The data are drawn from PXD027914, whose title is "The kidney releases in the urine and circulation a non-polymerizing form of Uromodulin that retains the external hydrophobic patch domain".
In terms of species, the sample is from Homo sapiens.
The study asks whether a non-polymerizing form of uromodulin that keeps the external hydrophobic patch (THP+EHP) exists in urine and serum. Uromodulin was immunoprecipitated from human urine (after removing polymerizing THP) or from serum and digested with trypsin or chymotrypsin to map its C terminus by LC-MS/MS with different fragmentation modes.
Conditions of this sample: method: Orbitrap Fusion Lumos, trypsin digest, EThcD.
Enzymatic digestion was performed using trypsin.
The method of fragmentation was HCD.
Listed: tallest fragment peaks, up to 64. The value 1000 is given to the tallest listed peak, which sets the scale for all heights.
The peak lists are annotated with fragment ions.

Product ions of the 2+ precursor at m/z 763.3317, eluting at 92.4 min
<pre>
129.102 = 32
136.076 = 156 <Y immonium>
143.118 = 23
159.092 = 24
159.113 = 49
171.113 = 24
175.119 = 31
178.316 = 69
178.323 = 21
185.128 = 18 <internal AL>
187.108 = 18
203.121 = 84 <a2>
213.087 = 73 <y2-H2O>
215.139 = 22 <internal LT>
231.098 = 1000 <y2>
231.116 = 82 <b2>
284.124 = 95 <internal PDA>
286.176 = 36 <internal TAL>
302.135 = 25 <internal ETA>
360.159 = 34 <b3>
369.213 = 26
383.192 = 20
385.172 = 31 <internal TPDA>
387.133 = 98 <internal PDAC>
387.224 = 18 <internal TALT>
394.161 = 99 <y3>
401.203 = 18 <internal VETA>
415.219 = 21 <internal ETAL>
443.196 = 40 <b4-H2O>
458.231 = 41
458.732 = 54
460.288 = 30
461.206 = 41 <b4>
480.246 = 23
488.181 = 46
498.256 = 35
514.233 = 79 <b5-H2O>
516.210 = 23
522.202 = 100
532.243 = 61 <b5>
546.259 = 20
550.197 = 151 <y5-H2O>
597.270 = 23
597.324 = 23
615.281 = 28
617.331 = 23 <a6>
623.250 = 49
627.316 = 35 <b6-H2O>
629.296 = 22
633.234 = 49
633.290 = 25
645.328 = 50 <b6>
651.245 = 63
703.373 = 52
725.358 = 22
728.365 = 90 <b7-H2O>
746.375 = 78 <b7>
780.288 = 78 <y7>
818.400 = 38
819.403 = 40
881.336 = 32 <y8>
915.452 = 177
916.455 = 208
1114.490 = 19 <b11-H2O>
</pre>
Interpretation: MVETALTPDACYPD
Confidence: near certain
Lower-ranked matches: none in contention
PTMs: none
Calculated monoisotopic mass: 1524.6476 Da
Precursor error: +0.8 ppm
Matched intensity: 64%
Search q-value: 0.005
Protein match: Immunoglobulin J chain (JCHAIN, P01591)
Taxon: Homo sapiens
Order not fixed by the main ion series: M1-V2, P8-C11, P13-D14